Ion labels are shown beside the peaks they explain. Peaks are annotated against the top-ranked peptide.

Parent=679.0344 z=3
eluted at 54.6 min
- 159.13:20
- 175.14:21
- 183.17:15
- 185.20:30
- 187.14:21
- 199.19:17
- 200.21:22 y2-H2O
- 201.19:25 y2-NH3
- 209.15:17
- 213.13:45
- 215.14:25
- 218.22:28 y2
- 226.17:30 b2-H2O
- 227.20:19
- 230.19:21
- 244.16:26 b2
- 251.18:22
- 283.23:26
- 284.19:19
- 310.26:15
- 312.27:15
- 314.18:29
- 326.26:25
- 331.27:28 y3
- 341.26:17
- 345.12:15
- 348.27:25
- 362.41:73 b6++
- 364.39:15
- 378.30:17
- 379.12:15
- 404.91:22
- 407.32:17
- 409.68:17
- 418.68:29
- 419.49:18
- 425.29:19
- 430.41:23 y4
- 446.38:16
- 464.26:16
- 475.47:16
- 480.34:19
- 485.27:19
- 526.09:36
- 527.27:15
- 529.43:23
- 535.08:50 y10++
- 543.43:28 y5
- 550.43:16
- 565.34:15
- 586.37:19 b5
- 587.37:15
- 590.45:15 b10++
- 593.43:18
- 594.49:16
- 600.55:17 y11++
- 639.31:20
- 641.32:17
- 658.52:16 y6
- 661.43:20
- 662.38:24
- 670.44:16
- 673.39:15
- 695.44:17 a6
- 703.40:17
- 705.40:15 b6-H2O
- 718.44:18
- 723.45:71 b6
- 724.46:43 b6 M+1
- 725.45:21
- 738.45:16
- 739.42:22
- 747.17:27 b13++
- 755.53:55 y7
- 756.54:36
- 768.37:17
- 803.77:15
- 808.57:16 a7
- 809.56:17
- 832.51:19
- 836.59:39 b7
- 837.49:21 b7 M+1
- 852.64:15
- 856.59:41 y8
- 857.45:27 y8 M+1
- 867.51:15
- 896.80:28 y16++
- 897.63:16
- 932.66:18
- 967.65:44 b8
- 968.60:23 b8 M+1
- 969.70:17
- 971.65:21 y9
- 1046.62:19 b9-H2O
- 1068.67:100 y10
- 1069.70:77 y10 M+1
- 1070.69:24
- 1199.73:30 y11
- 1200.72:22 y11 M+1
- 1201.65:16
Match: DKTQIHIMPDTPDIVLAK - 99%
Modified residues: none
Elemental formula: C90H151N23O28S
Matched intensity: 47%
Species: Homo sapiens
Neutral mass: 2034.081 Da

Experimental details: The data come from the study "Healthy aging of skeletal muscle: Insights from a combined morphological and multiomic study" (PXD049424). This sample is of Homo sapiens origin. Sample details: material: skeletal muscle biopsy; clinical group: healthy (no neuromuscular disorder); extract: whole tissue protein lysate, tryptic digest. Digestion of the proteins employed trypsin. Instrument used: Orbitrap Fusion Lumos. Fragmentation used: HCD. MS2 resolution: low (0.5 m/z tolerance).